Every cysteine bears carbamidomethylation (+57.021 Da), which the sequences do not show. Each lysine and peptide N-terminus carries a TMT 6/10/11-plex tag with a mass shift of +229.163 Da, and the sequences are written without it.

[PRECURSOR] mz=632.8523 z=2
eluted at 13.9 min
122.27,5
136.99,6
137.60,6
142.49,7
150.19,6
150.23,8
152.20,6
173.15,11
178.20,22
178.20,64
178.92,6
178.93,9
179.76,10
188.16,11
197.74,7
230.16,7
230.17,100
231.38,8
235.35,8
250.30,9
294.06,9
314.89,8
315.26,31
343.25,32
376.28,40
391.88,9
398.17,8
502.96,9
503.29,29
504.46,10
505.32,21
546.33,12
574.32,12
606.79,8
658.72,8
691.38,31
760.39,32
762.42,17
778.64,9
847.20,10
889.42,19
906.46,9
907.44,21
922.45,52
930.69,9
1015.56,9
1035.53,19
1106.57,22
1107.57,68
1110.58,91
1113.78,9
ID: LCAGEEK
Estimated probability: 98%
Other contenders: none
Calculated mass: 1263.6899 Da
Explained intensity: 43%
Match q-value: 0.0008
From protein: Phospholipid-transporting ATPase 11C (Atp11c, Q9QZW0)
Position in protein: 9-15
Peak assignments: {"y1": 376.28, "y2": 505.32, "y4": 691.38, "y5": 762.42, "y6": 922.45, "b1": 343.25, "b2": 503.29, "b3": 574.32, "b5": 760.39, "b6": 889.42, "a1": 315.26, "a3": 546.33, "whole tag": 230.17}

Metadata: The sample material stems from Mus musculus. Proteolysis: trypsin. Fragmentation: HCD; instrument: Orbitrap Fusion Lumos.